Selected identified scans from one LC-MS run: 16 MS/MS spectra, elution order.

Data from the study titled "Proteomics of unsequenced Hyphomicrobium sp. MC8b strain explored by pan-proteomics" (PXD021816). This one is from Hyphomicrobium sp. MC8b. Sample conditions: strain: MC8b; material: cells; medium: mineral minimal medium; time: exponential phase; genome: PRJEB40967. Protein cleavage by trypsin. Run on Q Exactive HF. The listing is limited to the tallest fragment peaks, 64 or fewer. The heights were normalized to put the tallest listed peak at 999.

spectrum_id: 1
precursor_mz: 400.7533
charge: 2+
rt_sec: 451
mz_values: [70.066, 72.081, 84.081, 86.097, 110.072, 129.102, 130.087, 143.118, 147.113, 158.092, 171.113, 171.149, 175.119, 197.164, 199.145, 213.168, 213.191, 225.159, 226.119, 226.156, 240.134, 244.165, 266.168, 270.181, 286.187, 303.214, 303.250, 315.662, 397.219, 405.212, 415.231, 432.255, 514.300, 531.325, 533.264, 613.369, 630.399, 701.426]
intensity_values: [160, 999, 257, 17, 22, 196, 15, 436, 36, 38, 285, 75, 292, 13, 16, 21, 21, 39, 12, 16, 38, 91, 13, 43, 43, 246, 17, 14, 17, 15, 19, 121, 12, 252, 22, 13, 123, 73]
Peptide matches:
  VAVVEKR (prob. 99%)
Calculated mass: 799.4916 Da
Error: +0.6 ppm
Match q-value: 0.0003
Neutral mass: 799.492 Da
Peak labels: 72.081 = imm V, 143.118 = a2, 175.119 = y1, 171.113 = b2, 84.081 = imm K-17, 531.325 = y4, 303.214 = y2, 630.399 = y5, 432.255 = y3, 171.149 = VV-28 internal, 701.426 = y6, 286.187 = y2-17, 270.181 = b3, 158.092 = y1-17, 415.231 = y3-17, 199.145 = VV internal, 266.168 = y4^2, 613.369 = y5-17, 514.300 = y4-17

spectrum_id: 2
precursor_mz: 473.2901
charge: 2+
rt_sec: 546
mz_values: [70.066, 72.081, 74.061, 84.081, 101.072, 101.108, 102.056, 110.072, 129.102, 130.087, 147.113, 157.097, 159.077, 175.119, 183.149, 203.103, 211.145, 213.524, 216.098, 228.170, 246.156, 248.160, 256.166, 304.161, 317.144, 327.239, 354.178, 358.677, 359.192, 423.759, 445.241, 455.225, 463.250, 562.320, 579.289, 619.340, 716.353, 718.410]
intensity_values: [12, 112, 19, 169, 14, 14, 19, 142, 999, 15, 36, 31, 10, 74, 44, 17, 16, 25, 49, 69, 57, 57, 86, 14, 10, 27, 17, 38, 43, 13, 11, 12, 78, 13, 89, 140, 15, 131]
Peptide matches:
  VKVGVSQTK (prob. 99%)
Calculated mass: 944.5655 Da
Error: +0.2 ppm
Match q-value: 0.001
Neutral mass: 944.566 Da
Peak labels: 129.102 = y1-18, 84.081 = imm K-17, 619.340 = y6, 718.410 = y7, 72.081 = imm V, 256.166 = VGV internal, 463.250 = y4, 228.170 = b2, 248.160 = y2, 359.192 = y3-17, 147.113 = y1, 327.239 = b3, 74.061 = imm T, 211.145 = b2-17, 130.087 = y1-17, 101.072 = imm Q, 101.108 = imm K, 562.320 = y5, 423.759 = y8^2, 445.241 = y4-18, 317.144 = SQT internal

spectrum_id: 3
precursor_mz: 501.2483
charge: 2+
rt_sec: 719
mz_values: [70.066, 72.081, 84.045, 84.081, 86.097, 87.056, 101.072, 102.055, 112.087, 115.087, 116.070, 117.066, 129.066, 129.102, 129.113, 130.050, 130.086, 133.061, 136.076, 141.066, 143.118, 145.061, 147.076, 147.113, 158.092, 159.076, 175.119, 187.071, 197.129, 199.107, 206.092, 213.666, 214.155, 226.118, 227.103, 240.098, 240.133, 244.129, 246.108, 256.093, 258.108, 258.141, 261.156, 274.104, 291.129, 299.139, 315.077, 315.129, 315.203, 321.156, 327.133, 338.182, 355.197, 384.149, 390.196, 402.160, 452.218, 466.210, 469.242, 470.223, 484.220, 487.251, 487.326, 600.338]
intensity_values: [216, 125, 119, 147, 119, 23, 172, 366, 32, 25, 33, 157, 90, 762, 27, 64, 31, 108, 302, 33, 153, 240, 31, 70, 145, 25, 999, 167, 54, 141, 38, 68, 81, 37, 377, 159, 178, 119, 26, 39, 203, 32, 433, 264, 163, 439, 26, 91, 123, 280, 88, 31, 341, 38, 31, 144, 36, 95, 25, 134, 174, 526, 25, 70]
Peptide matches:
  SGEQIPEKN (prob. 99%)
Calculated mass: 1000.4825 Da
Error: -0.5 ppm
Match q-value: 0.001
Neutral mass: 1000.482 Da
Peak labels: 487.251 = y4, 261.156 = y2, 102.055 = imm E, 355.197 = PEK internal, 274.104 = b3, 145.061 = b2, 70.066 = imm P, 101.072 = imm Q, 117.066 = a2, 84.081 = imm K-17, 402.160 = b4, 470.223 = y4-17, 244.129 = y4^2, 84.045 = imm E-18, 86.097 = imm L/I, 133.061 = y1, 315.129 = GEQ internal, 600.338 = y5, 256.093 = b3-18, 384.149 = b4-18, 390.196 = y3, 246.108 = a3, 469.242 = y4-18, 87.056 = imm N

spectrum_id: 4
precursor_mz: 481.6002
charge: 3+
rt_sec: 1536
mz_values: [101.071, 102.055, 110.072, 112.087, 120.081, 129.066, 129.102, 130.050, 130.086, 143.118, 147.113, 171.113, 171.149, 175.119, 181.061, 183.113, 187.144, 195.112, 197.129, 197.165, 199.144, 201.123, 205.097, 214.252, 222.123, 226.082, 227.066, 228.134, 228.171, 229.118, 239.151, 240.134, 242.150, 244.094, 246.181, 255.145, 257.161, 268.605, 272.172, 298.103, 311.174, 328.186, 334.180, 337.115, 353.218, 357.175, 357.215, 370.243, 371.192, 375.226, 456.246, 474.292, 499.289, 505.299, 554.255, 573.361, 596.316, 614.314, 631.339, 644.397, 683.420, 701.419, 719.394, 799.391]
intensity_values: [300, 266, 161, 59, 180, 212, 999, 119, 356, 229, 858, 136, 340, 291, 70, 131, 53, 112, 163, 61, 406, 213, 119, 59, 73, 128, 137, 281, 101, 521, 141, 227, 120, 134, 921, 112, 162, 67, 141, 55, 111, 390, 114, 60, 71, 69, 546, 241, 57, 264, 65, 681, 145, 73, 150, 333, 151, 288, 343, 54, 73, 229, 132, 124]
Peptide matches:
  KQLEDQGAVVEVK (prob. 99%)
Calculated mass: 1441.7777 Da
Error: +0.8 ppm
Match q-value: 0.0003
Neutral mass: 1441.779 Da
Peak labels: 129.102 = y1-18, 246.181 = y2, 147.113 = y1, 474.292 = y4, 357.215 = y3-18, 229.118 = VE internal, 199.144 = VV internal, 328.186 = VVE internal, 130.086 = y1-17, 171.149 = VV-28 internal, 573.361 = y5, 101.071 = imm Q, 614.314 = b5, 228.134 = GAV internal, 102.055 = imm E, 375.226 = y3, 370.243 = b3, 701.419 = y7, 143.118 = AV-28 internal, 240.134 = b2-17, 201.123 = VE-28 internal, 129.066 = GA internal, 120.081 = b2-18^2, 257.161 = b2, 499.289 = b4, 239.151 = b2-18, 171.113 = AV internal, 244.094 = DQ internal, 799.391 = b7, 242.150 = QL internal, 228.171 = y2-18, 353.218 = b3-17, 371.192 = QLE internal, 644.397 = y6

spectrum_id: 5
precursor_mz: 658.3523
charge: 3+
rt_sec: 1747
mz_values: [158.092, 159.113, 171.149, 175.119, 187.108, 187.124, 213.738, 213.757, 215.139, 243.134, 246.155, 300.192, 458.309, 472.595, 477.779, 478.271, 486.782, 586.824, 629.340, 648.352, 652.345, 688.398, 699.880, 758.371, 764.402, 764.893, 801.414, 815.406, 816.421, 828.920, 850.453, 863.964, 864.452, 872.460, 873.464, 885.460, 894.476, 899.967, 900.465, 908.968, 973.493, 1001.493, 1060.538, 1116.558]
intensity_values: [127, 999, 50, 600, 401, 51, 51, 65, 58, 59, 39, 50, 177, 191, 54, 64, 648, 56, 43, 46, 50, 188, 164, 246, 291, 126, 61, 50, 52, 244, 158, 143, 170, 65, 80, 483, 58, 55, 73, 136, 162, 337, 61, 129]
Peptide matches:
  SVLEESRAEQRTEIVAR (prob. 99%)
Calculated mass: 1972.0338 Da
Error: +0.7 ppm
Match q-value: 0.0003
Neutral mass: 1972.035 Da
Peak labels: 159.113 = a2, 486.782 = y8^2, 175.119 = y1, 885.460 = y15-17^2, 187.108 = b2, 1001.493 = b9, 764.402 = y13-17^2, 758.371 = b13^2, 828.920 = y14-17^2, 688.398 = y6, 458.309 = y4, 864.452 = b15^2, 699.880 = y12-17^2, 973.493 = a9, 158.092 = y1-17, 900.465 = b16^2 13C, 872.460 = b8, 478.271 = y8-17^2, 801.414 = b7, 243.134 = LE internal, 215.139 = LE-28 internal, 586.824 = y10^2, 899.967 = b16^2, 477.779 = y8-18^2, 652.345 = parent-18^3, 300.192 = b3, 629.340 = y16^3, 246.155 = y2

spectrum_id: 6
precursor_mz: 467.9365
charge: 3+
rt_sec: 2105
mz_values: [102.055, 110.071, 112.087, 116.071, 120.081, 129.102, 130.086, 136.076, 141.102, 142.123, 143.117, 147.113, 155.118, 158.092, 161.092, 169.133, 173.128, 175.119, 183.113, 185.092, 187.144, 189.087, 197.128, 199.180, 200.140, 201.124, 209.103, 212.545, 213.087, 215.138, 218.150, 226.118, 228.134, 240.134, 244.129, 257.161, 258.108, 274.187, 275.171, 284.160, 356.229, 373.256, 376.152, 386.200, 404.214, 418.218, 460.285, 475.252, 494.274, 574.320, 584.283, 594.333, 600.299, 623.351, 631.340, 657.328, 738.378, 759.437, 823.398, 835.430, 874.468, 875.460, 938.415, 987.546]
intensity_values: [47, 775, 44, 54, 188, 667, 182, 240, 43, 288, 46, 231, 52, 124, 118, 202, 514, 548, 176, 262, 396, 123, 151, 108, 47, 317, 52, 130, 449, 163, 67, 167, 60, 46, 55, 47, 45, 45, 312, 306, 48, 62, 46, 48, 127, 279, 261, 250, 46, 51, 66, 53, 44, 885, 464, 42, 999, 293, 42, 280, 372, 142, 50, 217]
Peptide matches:
  ITSLIDKGVAEGAK (prob. 99%)
Calculated mass: 1400.7875 Da
Error: +0.1 ppm
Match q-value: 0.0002
Neutral mass: 1400.788 Da
Peak labels: 129.102 = y1-18, 631.340 = y7, 187.144 = a2, 874.468 = y9, 201.124 = y2-17, 275.171 = y3, 284.160 = b3-18, 759.437 = y8, 475.252 = y5, 147.113 = y1, 987.546 = y10, 130.086 = y1-17, 215.138 = b2, 197.128 = b2-18, 404.214 = y4, 218.150 = y2, 228.134 = GVA internal, 594.333 = y12^2, 574.320 = y6, 386.200 = y4-18, 356.229 = KGVA internal, 200.140 = y2-18, 257.161 = y3-18, 102.055 = imm E, 494.274 = y10^2, 258.108 = AEG internal

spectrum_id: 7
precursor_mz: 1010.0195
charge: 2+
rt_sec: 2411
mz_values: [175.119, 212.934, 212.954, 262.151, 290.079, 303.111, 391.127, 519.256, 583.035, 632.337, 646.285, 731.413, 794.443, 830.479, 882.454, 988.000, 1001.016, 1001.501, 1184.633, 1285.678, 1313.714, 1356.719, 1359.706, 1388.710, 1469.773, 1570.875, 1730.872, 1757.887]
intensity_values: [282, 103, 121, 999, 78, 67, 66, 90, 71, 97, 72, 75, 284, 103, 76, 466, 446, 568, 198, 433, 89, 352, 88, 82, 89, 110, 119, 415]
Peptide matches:
  AAC(+57.02)ETLATTNRVVIAGESR (prob. 99%)
Calculated mass: 2018.0215 Da
Error: +1.5 ppm
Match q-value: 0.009
Neutral mass: 2018.024 Da
Peak labels: 262.151 = y2, 1001.501 = parent-17^2, 1001.016 = parent-18^2, 1285.678 = y12-17, 1757.887 = b17, 1356.719 = y13-17, 794.443 = y15^2, 175.119 = y1, 1184.633 = y11-17, 1570.875 = y15-17, 830.479 = y8, 632.337 = y6, 519.256 = y5, 290.079 = C(+57.02)E internal, 731.413 = y7, 646.285 = b6, 303.111 = b3, 391.127 = C(+57.02)ET internal

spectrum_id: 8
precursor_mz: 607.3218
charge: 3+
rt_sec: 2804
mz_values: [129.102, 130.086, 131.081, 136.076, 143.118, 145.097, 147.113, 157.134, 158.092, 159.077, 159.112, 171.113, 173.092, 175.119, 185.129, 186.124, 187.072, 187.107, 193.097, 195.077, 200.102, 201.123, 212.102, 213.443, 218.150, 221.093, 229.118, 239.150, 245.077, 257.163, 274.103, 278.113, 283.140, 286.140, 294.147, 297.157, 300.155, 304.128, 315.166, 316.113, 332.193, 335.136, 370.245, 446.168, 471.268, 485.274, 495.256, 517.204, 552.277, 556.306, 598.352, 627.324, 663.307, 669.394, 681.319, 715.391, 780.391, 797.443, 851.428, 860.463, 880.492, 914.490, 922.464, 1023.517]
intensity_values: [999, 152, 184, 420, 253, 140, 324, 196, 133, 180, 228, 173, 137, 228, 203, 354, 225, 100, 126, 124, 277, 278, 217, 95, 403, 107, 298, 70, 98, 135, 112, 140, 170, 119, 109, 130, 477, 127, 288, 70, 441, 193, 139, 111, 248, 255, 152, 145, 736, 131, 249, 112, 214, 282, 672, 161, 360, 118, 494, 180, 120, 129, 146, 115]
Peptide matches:
  GKALDLAQTAAVEGYNAK (prob. 99%)
Calculated mass: 1818.9476 Da
Error: -2.2 ppm
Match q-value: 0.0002
Neutral mass: 1818.944 Da
Peak labels: 129.102 = y1-18, 552.277 = y5, 681.319 = y6, 851.428 = y8, 300.155 = ALD internal, 332.193 = y3, 136.076 = imm Y, 218.150 = y2, 780.391 = y7, 186.124 = b2, 147.113 = y1, 229.118 = LD internal, 315.166 = y3-17, 669.394 = b7, 201.123 = y2-17, 200.102 = AQ internal, 485.274 = b5, 143.118 = AV-28 internal, 598.352 = b6, 187.072 = EG internal, 663.307 = y6-18, 185.129 = AL internal, 157.134 = AL-28 internal, 335.136 = GYN internal, 159.077 = EG-28 internal, 171.113 = AV internal, 130.086 = y1-17, 495.256 = y4, 922.464 = y9, 145.097 = TA-28 internal, 278.113 = YN internal, 370.245 = b4, 173.092 = TA internal, 257.163 = b3, 193.097 = GY-28 internal, 880.492 = b9-18, 286.140 = VEG internal, 797.443 = b8, 1023.517 = y10, 221.093 = GY internal, 239.150 = b3-18

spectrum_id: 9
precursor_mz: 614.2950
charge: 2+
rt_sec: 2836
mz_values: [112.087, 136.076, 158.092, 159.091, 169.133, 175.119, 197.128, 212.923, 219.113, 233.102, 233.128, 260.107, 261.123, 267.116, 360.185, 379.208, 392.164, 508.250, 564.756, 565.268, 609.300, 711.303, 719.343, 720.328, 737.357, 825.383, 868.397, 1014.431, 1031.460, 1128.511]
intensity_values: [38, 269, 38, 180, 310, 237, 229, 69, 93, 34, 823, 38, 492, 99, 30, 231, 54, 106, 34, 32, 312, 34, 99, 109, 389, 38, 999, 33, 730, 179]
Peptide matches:
  VPYMQTEGFR (prob. 99%)
Calculated mass: 1226.5754 Da
Error: +0.0 ppm
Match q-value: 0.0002
Neutral mass: 1226.575 Da
Peak labels: 868.397 = y7, 233.128 = PY-28 internal, 1031.460 = y8, 261.123 = PY internal, 737.357 = y6, 609.300 = y5, 169.133 = a2, 136.076 = imm Y, 175.119 = y1, 379.208 = y3, 197.128 = b2, 1128.511 = y9, 508.250 = y4, 719.343 = y6-18, 392.164 = PYM internal, 112.087 = imm R-17, 158.092 = y1-17, 260.107 = MQ internal, 564.756 = y9^2, 1014.431 = y8-17

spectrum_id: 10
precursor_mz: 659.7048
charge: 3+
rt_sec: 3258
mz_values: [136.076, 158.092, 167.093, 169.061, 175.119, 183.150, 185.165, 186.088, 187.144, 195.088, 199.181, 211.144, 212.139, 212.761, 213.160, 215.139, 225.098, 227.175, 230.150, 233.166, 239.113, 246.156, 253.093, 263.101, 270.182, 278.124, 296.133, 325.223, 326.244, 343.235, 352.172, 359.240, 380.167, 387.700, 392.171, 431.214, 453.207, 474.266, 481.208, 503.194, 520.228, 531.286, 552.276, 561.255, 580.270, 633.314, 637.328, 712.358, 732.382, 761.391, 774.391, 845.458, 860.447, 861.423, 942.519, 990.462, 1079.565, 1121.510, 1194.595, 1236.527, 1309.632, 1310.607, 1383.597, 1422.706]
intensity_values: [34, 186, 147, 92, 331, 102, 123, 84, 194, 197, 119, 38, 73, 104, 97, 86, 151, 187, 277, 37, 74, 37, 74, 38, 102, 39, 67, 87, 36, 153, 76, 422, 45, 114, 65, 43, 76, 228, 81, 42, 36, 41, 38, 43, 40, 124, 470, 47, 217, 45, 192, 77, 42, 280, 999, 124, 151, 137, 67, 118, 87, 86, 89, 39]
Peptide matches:
  TKILVIDDHPIVLQGC(+57.02)R (prob. 99%)
Calculated mass: 1976.0877 Da
Error: +2.5 ppm
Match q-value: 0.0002
Neutral mass: 1976.093 Da
Peak labels: 942.519 = y8, 175.119 = y1, 230.150 = b2, 732.382 = y6, 158.092 = y1-17, 343.235 = b3, 1079.565 = y9, 633.314 = y5, 325.223 = b3-18, 1309.632 = y11, 845.458 = y7, 212.139 = b2-18, 1194.595 = y10, 392.171 = y3, 761.391 = y13^2, 503.194 = y4-17, 1422.706 = y12, 520.228 = y4, 326.244 = ILV internal

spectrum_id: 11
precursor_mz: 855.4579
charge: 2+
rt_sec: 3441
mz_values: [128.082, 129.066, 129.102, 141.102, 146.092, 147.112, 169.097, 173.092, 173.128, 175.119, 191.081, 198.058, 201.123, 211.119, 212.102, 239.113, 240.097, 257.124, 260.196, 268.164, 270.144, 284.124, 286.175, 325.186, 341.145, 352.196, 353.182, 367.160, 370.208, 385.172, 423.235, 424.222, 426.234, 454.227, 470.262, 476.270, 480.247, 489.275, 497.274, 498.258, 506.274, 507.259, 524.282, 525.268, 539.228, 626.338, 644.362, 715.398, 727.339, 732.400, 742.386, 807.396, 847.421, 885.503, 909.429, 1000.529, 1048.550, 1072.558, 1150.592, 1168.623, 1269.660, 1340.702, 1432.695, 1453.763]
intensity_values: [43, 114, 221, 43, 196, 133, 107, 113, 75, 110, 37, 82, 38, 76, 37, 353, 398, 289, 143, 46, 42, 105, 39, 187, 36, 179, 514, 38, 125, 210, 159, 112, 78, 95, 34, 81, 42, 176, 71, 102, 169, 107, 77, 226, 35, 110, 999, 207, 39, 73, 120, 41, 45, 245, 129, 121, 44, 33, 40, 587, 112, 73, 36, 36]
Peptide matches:
  QQLAAPTDGLAPATDLK (prob. 99%)
Calculated mass: 1708.8996 Da
Error: +1.0 ppm
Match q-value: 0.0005
Neutral mass: 1708.901 Da
Peak labels: 644.362 = y6, 353.182 = b3-17, 240.097 = b2-17, 239.113 = b2-18, 257.124 = b2, 885.503 = y9, 129.102 = y1-18, 385.172 = APTD internal, 715.398 = y7, 352.196 = b3-18, 423.235 = b4-18, 260.196 = y2, 147.112 = y1, 370.208 = b3, 1000.529 = y10, 173.092 = AT internal, 1269.660 = y13, 424.222 = b4-17, 169.097 = AP internal, 498.258 = PATDL internal, 476.270 = y4, 1340.702 = y14, 141.102 = AP-28 internal, 270.144 = APT internal, 807.396 = b8-18, 1432.695 = b15-18

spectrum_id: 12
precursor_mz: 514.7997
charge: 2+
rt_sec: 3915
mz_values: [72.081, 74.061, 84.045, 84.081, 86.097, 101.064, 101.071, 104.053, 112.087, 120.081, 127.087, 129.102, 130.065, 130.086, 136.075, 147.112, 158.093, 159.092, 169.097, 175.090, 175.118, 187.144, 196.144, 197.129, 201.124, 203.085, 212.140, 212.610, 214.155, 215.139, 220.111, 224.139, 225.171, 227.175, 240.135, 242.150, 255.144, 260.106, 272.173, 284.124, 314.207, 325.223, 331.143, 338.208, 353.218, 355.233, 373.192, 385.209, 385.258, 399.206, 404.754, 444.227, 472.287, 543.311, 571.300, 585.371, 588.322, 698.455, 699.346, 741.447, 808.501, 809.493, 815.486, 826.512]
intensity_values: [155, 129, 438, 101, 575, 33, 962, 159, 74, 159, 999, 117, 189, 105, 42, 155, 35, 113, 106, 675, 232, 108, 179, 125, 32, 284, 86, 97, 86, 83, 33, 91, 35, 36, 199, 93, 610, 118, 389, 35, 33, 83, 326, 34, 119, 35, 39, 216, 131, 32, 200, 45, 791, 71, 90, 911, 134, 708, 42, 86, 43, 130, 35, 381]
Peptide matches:
  AMQLLSLPR (prob. 99%)
Calculated mass: 1027.5848 Da
Error: +0.0 ppm
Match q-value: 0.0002
Neutral mass: 1027.585 Da
Peak labels: 101.071 = imm Q, 585.371 = y5, 472.287 = y4, 698.455 = y6, 175.090 = a2, 255.144 = y2-17, 86.097 = imm L/I, 84.045 = imm Q-17, 272.173 = y2, 826.512 = y7, 331.143 = b3, 203.085 = b2, 175.118 = y1, 404.754 = y7-18^2, 104.053 = imm M, 385.258 = y3, 809.493 = y7-17, 260.106 = MQ internal, 242.150 = QL internal, 214.155 = QL-28 internal, 112.087 = imm R-17, 444.227 = b4, 808.501 = y7-18, 373.192 = MQL internal, 227.175 = LL internal, 158.093 = y1-17, 355.233 = QLL internal, 314.207 = LLS internal, 201.124 = LS internal

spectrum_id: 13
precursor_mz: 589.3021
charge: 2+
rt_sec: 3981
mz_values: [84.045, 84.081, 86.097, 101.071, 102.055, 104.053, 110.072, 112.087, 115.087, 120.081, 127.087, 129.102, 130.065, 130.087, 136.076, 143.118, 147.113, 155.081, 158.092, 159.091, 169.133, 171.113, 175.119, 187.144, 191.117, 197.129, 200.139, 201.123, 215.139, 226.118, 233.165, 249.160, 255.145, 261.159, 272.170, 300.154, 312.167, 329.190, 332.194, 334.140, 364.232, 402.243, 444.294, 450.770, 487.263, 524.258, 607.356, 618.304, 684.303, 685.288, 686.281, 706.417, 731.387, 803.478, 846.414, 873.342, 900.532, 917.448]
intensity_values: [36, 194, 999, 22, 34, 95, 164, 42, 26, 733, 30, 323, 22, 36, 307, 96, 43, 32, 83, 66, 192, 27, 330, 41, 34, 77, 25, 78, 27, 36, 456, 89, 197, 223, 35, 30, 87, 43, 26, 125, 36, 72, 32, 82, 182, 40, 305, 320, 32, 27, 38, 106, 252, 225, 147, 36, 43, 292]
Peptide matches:
  LFADIMGSAPR (prob. 90%)
Calculated mass: 1176.5961 Da
Error: -5.5 ppm
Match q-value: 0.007
Neutral mass: 1176.590 Da
Peak labels: 86.097 = imm L/I, 120.081 = imm F, 233.165 = a2, 175.119 = y1, 618.304 = y6, 917.448 = y9, 731.387 = y7, 261.159 = b2, 255.145 = y2-17, 487.263 = y5, 846.414 = y8, 334.140 = FAD internal, 104.053 = imm M, 158.092 = y1-17, 112.087 = imm R-17, 272.170 = y2, 300.154 = ADI internal, 332.194 = b3

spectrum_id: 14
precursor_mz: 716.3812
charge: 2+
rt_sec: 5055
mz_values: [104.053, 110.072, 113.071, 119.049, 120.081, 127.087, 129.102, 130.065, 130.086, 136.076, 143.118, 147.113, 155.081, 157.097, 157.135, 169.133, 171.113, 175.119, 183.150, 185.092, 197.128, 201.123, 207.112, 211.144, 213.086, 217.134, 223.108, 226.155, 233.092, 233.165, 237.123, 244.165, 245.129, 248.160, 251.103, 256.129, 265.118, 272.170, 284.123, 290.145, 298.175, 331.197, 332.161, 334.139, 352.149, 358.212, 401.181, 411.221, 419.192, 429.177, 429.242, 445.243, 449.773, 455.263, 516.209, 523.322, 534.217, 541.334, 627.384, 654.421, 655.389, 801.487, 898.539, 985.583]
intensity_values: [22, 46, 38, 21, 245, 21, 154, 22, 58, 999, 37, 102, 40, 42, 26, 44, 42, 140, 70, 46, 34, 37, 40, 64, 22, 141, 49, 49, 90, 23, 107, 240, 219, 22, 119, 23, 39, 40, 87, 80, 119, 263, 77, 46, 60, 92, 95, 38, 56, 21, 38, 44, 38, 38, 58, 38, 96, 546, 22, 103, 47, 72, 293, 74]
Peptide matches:
  (-17.03)-QATYSPFLPISPK (prob. 99%)
Calculated mass: 1430.7446 Da
Error: +2.3 ppm
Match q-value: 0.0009
Neutral mass: 1430.748 Da
Peak labels: 136.076 = imm Y, 541.334 = y5, 898.539 = y8, 331.197 = y3, 120.081 = imm F, 244.165 = y2, 245.129 = PF internal, 129.102 = y1-18, 217.134 = PF-28 internal, 298.175 = PIS internal, 251.103 = YS internal, 237.123 = TY-28 internal, 654.421 = y6, 147.113 = y1, 534.217 = b5, 358.212 = PFL internal, 233.092 = YS-18 internal, 284.123 = b3, 332.161 = SPF internal, 801.487 = y7, 183.150 = LP-28 internal, 211.144 = LP internal, 352.149 = TYS internal, 130.086 = y1-17, 516.209 = b5-18, 226.155 = y2-18, 223.108 = YS-28 internal, 185.092 = SP internal, 334.139 = TYS-18 internal, 445.243 = SPFL internal, 157.097 = SP-28 internal, 155.081 = a2, 265.118 = TY internal, 523.322 = y5-18, 449.773 = y8^2, 455.263 = PFLP internal, 201.123 = IS internal, 256.129 = a3, 429.177 = b4-18

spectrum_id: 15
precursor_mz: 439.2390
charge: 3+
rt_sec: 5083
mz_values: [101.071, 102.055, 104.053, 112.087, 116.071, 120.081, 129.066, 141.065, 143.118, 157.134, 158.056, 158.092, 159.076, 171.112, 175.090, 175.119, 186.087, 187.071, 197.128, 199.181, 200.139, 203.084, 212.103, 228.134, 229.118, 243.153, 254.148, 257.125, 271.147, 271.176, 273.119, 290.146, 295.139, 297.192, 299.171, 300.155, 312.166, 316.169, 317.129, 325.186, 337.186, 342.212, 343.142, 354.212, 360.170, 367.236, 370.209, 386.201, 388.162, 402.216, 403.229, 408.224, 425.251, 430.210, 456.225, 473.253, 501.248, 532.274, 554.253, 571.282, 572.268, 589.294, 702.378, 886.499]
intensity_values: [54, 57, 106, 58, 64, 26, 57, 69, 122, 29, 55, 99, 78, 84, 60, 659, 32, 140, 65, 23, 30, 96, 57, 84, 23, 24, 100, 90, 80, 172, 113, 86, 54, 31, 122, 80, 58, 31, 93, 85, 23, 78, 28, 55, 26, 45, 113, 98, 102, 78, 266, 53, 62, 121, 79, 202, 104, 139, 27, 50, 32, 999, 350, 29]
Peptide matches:
  AGGIMAILGELDR (prob. 99%)
Calculated mass: 1314.6966 Da
Error: -1.1 ppm
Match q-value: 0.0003
Neutral mass: 1314.695 Da
Peak labels: 589.294 = y5, 175.119 = y1, 702.378 = y6, 403.229 = y3, 473.253 = a6, 271.176 = a4, 187.071 = GE internal, 532.274 = y4, 299.171 = b4, 143.118 = GI-28 internal, 430.210 = b5, 273.119 = y2-17, 104.053 = imm M, 501.248 = b6, 158.092 = a3, 386.201 = y3-17, 203.084 = MA internal, 290.146 = y2, 228.134 = GGI internal, 171.112 = GI internal, 300.155 = LGE internal, 159.076 = GE-28 internal, 402.216 = a5, 175.090 = MA-28 internal, 112.087 = imm R-17, 129.066 = b2, 102.055 = imm E, 101.071 = a2, 571.282 = y5-18, 186.087 = b3, 572.268 = y5-17, 316.169 = IMA internal, 886.499 = y8, 229.118 = LD internal

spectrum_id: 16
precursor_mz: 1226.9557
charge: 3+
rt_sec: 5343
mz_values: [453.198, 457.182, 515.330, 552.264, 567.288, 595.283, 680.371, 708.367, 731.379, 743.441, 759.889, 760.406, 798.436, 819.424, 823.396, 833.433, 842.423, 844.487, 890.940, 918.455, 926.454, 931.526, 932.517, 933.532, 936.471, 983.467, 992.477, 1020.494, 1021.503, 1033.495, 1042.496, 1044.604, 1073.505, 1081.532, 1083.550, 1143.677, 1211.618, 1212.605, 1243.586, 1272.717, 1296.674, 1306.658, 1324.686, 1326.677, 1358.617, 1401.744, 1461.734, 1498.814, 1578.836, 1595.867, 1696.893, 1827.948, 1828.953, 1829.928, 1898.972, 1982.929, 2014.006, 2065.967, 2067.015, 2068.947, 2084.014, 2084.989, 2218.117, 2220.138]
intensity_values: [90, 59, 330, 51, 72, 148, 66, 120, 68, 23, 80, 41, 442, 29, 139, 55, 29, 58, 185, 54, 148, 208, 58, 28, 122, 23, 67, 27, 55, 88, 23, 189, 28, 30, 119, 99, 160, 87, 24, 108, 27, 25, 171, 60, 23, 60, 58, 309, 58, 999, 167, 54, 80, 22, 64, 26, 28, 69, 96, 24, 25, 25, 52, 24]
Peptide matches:
  LQTDHIDIFQLHGFDAMTPPEEVLSTLDQLVR (prob. 99%)
Calculated mass: 3677.8399 Da
Error: +1.4 ppm
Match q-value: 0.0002
Neutral mass: 3677.845 Da
Peak labels: 1595.867 = y14, 798.436 = y14^2, 515.330 = y4, 1498.814 = y13, 931.526 = y8, 1044.604 = y9, 890.940 = b15^2, 1324.686 = b11, 1696.893 = y15, 1211.618 = b10, 595.283 = b5, 926.454 = b16^2, 823.396 = b7, 936.471 = b8, 708.367 = b6, 1083.550 = b9, 1272.717 = y11, 1143.677 = y10, 453.198 = PPEE internal, 1033.495 = b18-18^2, 759.889 = b13^2, 1828.953 = y16 13C, 567.288 = a5, 2065.967 = b18-18, 731.379 = b12^2, 680.371 = a6, 1898.972 = y17, 1401.744 = y12, 457.182 = HGFD internal, 1578.836 = y14-17, 844.487 = y7, 1461.734 = b12, 833.433 = b14^2, 918.455 = b8-18, 1827.948 = y16, 2218.117 = y20, 552.264 = PPEEV internal, 2014.006 = y18, 1982.929 = b17, 1306.658 = b11-18, 2084.014 = b18, 1042.496 = b18^2, 743.441 = y6, 983.467 = b17-17^2